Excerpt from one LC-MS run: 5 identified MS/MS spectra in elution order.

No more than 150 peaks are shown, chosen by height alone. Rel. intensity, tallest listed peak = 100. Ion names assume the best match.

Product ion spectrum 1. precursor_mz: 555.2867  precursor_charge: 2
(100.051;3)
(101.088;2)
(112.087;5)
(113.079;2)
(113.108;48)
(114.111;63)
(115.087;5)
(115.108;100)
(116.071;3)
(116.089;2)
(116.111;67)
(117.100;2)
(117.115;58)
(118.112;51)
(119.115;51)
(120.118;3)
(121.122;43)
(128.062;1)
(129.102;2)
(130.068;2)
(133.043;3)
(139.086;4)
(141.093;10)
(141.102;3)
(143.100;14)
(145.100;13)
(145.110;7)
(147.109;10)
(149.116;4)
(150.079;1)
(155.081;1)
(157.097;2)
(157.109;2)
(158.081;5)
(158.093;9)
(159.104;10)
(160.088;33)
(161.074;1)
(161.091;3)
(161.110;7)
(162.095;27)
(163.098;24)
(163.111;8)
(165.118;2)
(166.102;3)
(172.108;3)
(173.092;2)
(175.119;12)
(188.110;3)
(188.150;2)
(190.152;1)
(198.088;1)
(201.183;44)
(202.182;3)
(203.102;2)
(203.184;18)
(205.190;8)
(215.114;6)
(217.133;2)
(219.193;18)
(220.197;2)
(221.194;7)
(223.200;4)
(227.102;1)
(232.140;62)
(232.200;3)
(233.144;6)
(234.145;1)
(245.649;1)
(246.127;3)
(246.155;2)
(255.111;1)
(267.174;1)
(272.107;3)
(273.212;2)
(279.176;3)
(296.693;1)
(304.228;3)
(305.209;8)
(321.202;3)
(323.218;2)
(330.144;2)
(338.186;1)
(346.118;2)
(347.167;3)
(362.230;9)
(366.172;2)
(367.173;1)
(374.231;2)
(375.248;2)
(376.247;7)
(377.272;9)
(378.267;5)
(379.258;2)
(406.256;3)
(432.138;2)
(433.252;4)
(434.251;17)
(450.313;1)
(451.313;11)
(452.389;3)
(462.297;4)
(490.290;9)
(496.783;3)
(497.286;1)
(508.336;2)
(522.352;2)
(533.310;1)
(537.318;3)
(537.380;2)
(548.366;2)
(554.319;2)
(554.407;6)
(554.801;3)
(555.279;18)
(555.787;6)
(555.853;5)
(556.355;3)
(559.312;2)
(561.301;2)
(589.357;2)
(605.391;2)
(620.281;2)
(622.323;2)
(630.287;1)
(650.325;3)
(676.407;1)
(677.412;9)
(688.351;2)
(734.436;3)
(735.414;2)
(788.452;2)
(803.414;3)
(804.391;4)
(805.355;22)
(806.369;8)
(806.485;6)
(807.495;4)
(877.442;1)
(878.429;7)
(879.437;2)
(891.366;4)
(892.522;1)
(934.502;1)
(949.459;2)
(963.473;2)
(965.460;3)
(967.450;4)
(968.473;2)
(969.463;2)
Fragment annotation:
* 175.119 = y1 +R
* 232.140 = y2 +G
* 347.167 = y3 +D
* 620.281 = y5 +C[+57.0215]L
* 362.230 = b1 +[+304.2054]-G
* 490.290 = b2 +Q
* 650.325 = b3 +C[+57.0215]
* 878.429 = b5 +LD
* 157.109 = y1-H2O
* 158.093 = y1-NH3
* 215.114 = y2-NH3
* 330.144 = y3-NH3
* 462.297 = a2
* 622.323 = a3
* 112.087 = R-NH3 immonium
* 133.043 = C(cam) immonium
* 113.108 = reporter ion
* 114.111 = reporter ion
* 115.108 = reporter ion
* 116.111 = reporter ion
* 117.115 = reporter ion
* 118.112 = reporter ion
* 119.115 = reporter ion
* 120.118 = reporter ion
* 121.122 = reporter ion
* 233.144 = y2 13C
* 234.145 = y2 13C2
* 879.437 = b5 13C
Best match: [+304.2054]-GQC[+57.0215]LDGR
Probability: 0.95
Alternatives: none in contention
Precursor mass error: -1.2 ppm; Explained intensity: 51%; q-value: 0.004; From protein: Tenascin-X (TNXB, P22105)

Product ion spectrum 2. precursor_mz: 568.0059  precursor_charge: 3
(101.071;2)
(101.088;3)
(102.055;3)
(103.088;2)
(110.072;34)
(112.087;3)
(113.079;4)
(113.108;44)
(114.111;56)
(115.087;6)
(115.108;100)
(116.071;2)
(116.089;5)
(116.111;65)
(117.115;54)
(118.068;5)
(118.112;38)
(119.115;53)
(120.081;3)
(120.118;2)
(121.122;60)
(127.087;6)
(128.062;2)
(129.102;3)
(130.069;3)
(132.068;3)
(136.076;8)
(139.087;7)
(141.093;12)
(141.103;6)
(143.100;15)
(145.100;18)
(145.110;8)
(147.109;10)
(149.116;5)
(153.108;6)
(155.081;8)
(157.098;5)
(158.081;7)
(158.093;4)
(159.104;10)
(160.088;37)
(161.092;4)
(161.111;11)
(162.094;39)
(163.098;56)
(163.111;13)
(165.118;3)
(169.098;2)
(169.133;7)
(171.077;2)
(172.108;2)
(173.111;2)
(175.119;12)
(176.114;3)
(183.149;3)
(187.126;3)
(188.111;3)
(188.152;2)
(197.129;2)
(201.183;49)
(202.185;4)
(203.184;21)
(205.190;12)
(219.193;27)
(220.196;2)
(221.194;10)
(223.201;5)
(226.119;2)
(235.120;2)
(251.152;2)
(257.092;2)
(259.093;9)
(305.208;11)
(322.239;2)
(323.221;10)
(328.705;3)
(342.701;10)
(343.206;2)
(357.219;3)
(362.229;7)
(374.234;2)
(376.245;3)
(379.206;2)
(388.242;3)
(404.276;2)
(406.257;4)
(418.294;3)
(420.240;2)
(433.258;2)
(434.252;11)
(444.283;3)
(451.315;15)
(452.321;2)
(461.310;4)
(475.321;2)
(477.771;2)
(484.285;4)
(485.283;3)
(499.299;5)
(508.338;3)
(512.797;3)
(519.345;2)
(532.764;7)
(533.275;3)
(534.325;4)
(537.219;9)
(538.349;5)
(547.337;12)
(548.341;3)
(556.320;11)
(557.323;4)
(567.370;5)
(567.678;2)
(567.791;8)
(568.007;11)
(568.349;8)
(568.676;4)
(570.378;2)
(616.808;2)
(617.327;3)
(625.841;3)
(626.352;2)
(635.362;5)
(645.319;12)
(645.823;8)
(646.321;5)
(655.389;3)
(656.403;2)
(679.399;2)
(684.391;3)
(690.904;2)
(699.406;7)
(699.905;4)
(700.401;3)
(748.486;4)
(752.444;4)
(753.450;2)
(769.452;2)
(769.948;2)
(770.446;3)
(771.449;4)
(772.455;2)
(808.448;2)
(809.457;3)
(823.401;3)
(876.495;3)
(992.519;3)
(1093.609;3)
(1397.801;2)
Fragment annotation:
* 451.315 = y1 +K[+304.2054]
* 538.349 = y2 +S
* 748.486 = y4 +PL
* 406.257 = b1 +[+304.2054]-T
* 534.325 = b2 +Q
* 635.362 = b3 +T
* 477.771 = b5(2+) +YR
* 626.352 = b8(2+) +PLS
* 444.283 = y5-NH3(2+)
* 568.007 = p(3+)
* 101.071 = Q immonium
* 112.087 = R-NH3 immonium
* 136.076 = Y immonium
* 113.108 = reporter ion
* 114.111 = reporter ion
* 115.108 = reporter ion
* 116.111 = reporter ion
* 117.115 = reporter ion
* 118.112 = reporter ion
* 119.115 = reporter ion
* 120.118 = reporter ion
* 121.122 = reporter ion
* 452.321 = y1 13C
Best match: [+304.2054]-TQTYRPLSK[+304.2054]
Probability: 0.90
Alternatives: none in contention
Precursor mass error: -4.5 ppm; Explained intensity: 39%; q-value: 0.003; From protein: Sorbin and SH3 domain-containing protein 2 (SORBS2, O94875)

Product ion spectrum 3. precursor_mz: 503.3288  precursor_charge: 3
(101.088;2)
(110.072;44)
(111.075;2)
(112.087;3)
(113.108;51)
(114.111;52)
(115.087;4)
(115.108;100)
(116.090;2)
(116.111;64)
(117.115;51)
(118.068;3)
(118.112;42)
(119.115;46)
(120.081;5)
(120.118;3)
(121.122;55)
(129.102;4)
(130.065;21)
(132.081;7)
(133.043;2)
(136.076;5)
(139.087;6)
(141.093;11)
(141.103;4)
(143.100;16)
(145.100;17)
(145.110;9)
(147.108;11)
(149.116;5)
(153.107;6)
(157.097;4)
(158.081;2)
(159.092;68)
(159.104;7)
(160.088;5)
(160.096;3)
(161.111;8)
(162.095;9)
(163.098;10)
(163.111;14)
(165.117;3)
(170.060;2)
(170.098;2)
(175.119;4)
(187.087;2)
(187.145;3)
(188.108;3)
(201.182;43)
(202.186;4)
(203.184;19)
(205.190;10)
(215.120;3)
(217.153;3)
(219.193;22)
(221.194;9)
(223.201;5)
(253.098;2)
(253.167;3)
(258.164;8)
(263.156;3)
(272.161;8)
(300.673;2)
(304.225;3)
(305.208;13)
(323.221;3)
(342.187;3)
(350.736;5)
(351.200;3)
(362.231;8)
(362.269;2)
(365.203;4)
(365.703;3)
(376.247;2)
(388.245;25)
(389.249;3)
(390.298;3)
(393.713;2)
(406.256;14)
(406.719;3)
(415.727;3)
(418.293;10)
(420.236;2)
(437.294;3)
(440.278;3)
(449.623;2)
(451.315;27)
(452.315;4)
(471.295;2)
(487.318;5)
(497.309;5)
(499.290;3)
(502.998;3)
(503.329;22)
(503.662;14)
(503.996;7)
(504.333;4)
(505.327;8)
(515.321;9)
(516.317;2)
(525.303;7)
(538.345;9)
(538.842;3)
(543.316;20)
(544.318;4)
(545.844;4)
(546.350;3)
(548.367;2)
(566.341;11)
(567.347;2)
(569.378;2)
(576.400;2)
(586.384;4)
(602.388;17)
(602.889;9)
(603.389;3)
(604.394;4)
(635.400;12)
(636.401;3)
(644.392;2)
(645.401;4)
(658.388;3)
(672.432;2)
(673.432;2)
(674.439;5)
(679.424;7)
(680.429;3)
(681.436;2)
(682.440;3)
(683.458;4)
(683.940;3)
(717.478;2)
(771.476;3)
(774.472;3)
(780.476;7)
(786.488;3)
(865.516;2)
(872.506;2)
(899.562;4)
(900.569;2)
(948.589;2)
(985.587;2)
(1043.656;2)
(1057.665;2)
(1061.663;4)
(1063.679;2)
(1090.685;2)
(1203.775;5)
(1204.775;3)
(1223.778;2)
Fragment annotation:
* 451.315 = y1 +K[+304.2054]
* 538.345 = y2 +S
* 635.400 = y3 +P
* 1090.685 = y7
* 545.844 = y7(2+)
* 418.293 = b1 +[+304.2054]-I
* 505.327 = b2 +S
* 604.394 = b3 +V
* 717.478 = b4 +I
* 437.294 = b5(2+) +R
* 1057.665 = b7 +PS
* 774.472 = y4-NH3
* 487.318 = b2-H2O
* 586.384 = b3-H2O
* 390.298 = a1
* 576.400 = a3
* 503.329 = p(3+)
* 112.087 = R-NH3 immonium
* 305.208 = whole tag
* 113.108 = reporter ion
* 114.111 = reporter ion
* 115.108 = reporter ion
* 116.111 = reporter ion
* 117.115 = reporter ion
* 118.112 = reporter ion
* 119.115 = reporter ion
* 120.118 = reporter ion
* 121.122 = reporter ion
* 452.315 = y1 13C
* 503.662 = p(3+) 13C
* 503.996 = p(3+) 13C2
* 504.333 = p(3+) 13C3
* 546.350 = y7(2+) 13C
* 636.401 = y3 13C
Best match: [+304.2054]-ISVIRPSK[+304.2054]
Probability: 0.90
Alternatives: none in contention
Precursor mass error: -4.1 ppm; Explained intensity: 45%; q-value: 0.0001; From protein: Complement factor B (CFB, P00751)

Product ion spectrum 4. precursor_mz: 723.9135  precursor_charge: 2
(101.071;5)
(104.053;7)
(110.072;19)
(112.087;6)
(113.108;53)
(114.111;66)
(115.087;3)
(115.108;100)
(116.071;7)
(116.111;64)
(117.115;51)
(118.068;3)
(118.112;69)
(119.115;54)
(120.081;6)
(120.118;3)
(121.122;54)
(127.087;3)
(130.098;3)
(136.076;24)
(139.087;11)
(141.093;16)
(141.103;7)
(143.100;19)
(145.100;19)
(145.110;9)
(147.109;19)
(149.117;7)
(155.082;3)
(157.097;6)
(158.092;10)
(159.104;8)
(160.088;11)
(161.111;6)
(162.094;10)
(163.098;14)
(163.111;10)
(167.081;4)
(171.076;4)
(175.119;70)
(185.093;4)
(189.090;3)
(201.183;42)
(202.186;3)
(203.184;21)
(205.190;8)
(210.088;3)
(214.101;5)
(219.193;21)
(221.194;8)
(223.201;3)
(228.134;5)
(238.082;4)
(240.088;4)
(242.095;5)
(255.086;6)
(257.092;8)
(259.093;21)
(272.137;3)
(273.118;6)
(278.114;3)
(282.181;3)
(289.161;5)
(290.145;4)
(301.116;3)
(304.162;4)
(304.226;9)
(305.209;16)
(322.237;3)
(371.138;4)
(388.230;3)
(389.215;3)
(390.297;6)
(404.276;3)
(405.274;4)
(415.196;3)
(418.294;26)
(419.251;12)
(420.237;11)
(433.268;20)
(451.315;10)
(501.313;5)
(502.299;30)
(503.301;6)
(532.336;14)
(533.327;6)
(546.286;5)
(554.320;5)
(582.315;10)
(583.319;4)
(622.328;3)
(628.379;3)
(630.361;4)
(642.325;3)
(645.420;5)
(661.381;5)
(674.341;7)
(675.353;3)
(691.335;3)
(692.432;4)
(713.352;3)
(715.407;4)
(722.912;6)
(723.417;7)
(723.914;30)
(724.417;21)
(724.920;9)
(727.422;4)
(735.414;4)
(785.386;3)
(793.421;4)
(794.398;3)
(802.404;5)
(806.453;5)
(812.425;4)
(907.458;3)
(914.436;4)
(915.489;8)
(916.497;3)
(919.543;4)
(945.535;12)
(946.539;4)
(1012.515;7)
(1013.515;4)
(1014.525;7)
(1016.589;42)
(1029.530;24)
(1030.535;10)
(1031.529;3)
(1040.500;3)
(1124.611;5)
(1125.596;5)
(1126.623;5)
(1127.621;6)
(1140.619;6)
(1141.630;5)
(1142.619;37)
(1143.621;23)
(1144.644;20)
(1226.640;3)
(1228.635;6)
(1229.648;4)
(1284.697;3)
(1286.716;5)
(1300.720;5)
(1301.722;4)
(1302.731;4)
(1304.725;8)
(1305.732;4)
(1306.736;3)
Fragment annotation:
* 175.119 = y1 +R
* 290.145 = y2 +D
* 389.215 = y3 +V
* 502.299 = y4 +I
* 674.341 = y6 +GD
* 802.404 = y7 +Q
* 915.489 = y8 +L
* 1029.530 = y9 +N
* 418.294 = b1 +[+304.2054]-I
* 532.336 = b2 +N
* 645.420 = b3 +L
* 945.535 = b6 +QGD
* 158.092 = y1-NH3
* 272.137 = y2-H2O
* 273.118 = y2-NH3
* 785.386 = y7-NH3
* 1012.515 = y9-NH3
* 390.297 = a1
* 715.407 = p-NH3(2+)
* 723.914 = p(2+)
* 301.116 = int. QGD
* 101.071 = Q immonium
* 112.087 = R-NH3 immonium
* 113.108 = reporter ion
* 114.111 = reporter ion
* 115.108 = reporter ion
* 116.111 = reporter ion
* 117.115 = reporter ion
* 118.112 = reporter ion
* 119.115 = reporter ion
* 120.118 = reporter ion
* 121.122 = reporter ion
* 503.301 = y4 13C
* 724.417 = p(2+) 13C
* 724.920 = p(2+) 13C2
* 916.497 = y8 13C
* 946.539 = b6 13C
* 1013.515 = y9-NH3 13C
* 1030.535 = y9 13C
Best match: [+304.2054]-INLQGDIVDR
Probability: 0.99
Alternatives: none in contention
Precursor mass error: -1.4 ppm; Explained intensity: 50%; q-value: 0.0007; From protein: Alpha-adducin (ADD1, P35611)

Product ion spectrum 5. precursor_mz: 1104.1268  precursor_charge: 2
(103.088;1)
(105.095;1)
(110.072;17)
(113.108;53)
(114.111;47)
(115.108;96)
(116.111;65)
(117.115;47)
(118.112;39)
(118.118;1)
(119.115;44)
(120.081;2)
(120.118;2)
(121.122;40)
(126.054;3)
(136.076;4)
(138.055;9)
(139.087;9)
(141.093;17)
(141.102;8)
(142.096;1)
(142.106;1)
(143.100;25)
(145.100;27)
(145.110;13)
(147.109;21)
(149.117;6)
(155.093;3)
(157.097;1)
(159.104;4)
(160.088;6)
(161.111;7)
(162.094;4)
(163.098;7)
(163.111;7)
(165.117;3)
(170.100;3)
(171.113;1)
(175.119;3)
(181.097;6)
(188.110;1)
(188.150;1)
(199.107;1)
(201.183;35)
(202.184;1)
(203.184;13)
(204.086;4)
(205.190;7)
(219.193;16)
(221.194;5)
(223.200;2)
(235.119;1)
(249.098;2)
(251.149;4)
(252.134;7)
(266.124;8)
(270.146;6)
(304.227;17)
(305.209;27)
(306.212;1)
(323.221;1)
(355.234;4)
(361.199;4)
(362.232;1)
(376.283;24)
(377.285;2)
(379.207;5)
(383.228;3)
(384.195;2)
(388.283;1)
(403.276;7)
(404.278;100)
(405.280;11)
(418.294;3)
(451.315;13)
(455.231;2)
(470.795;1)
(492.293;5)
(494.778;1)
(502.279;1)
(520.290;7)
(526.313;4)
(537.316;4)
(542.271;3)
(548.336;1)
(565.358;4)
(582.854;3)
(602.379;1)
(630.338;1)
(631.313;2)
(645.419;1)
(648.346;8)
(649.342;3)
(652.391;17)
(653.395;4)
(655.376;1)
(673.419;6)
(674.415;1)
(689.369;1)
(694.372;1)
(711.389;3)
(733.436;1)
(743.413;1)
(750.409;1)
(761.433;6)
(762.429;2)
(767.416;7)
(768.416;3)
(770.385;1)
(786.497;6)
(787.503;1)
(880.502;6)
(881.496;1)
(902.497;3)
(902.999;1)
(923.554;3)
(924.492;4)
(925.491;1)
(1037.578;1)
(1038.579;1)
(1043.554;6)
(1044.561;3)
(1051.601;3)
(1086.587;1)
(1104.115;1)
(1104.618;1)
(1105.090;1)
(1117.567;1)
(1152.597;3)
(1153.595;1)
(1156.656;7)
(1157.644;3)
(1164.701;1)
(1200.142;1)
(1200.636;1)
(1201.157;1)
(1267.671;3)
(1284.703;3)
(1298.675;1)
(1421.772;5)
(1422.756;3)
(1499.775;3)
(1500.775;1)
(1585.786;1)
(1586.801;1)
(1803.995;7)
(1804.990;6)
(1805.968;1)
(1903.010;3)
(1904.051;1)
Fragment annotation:
* 451.315 = y1 +K[+304.2054]
* 565.358 = y2 +N
* 652.391 = y3 +S
* 767.416 = y4 +D
* 880.502 = y5 +L
* 1043.554 = y6 +Y
* 1156.656 = y7 +L
* 1284.703 = y8 +Q
* 1421.772 = y9 +H
* 711.389 = y9(2+)
* 1803.995 = y13
* 902.497 = y13(2+)
* 404.278 = b1 +[+304.2054]-V
* 602.379 = b3 +PT
* 673.419 = b4 +A
* 786.497 = b5 +I
* 923.554 = b6 +H
* 1051.601 = b7 +Q
* 526.313 = b7(2+)
* 1164.701 = b8 +L
* 582.854 = b8(2+)
* 548.336 = y2-NH3
* 1267.671 = y8-NH3
* 655.376 = b9-H2O(2+)
* 376.283 = a1
* 645.419 = a4
* 252.134 = int. PTA-H2O
* 270.146 = int. PTA
* 379.207 = int. IHQ
* 383.228 = int. PTAI
* 492.293 = int. IHQL
* 520.290 = int. PTAIH
* 542.271 = int. HQLY
* 648.346 = int. PTAIHQ
* 110.072 = H immonium
* 136.076 = Y immonium
* 305.209 = whole tag
* 113.108 = reporter ion
* 114.111 = reporter ion
* 115.108 = reporter ion
* 116.111 = reporter ion
* 117.115 = reporter ion
* 118.112 = reporter ion
* 118.118 = reporter ion
* 119.115 = reporter ion
* 120.118 = reporter ion
* 121.122 = reporter ion
* 306.212 = whole tag 13C
* 377.285 = a1 13C
* 405.280 = b1 13C
* 653.395 = y3 13C
* 768.416 = y4 13C
* 787.503 = b5 13C
* 902.999 = y13(2+) 13C
* 1044.561 = y6 13C
* 1804.990 = y13 13C
Best match: [+304.2054]-VPTAIHQLYLDSNK[+304.2054]
Probability: 0.99
Alternatives: none in contention
Precursor mass error: -8.2 ppm; Explained intensity: 66%; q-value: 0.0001; From protein: Prolargin (PRELP, P51888)

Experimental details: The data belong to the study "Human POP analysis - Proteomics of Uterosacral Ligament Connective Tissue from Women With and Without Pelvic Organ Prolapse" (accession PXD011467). The sample comes from Homo sapiens. Conditions of this sample: material: uterosacral ligament connective tissue. Peptides were produced with trypsin as the protease. Measurements were performed with Q Exactive as the instrument.